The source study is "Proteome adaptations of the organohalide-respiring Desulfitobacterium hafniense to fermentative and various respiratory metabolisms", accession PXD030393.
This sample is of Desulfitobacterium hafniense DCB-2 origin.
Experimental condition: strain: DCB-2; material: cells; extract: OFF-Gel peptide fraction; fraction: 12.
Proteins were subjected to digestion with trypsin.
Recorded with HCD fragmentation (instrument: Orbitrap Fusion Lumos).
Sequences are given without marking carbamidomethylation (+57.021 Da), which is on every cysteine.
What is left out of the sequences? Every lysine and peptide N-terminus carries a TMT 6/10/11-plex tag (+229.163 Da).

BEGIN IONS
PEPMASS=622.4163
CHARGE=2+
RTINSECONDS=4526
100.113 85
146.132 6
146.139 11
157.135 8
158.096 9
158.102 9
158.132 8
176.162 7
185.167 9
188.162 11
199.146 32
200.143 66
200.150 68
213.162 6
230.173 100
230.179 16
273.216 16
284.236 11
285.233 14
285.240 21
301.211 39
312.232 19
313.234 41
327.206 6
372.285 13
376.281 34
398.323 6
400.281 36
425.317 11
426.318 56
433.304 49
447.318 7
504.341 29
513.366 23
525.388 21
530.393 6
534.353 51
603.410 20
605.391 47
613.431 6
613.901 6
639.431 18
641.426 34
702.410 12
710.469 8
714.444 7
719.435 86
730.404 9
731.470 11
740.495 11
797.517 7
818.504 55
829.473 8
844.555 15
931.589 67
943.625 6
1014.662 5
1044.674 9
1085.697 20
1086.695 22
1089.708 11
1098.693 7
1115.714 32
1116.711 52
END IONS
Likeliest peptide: AVLQVGAK (secure)
Molecular formula: C51[13C]8H104N12[15N]2O14 | Calculated mass: 1242.8066 Da | Bonds covered: 7 of 7 | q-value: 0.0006 | Species: Desulfitobacterium hafniense | Measured neutral mass: 1242.818 Da | Order not shown by the fragments: none
Interpreted peaks: cleaved tag (230.17) | a1 (273.22) | b1 (301.21) | a2 (372.29) | y1 (376.28) | b2 (400.28) | y2 (447.32) | y3 (504.34) | b3 (513.37) | y4 (603.41) | a4 (613.43) | p-NH3++ (613.90) | b4 (641.43) | y5-NH3 (714.44) | y5 (731.47) | b5 (740.50) | b6 (797.52) | y6 (844.56) | y7 (943.63)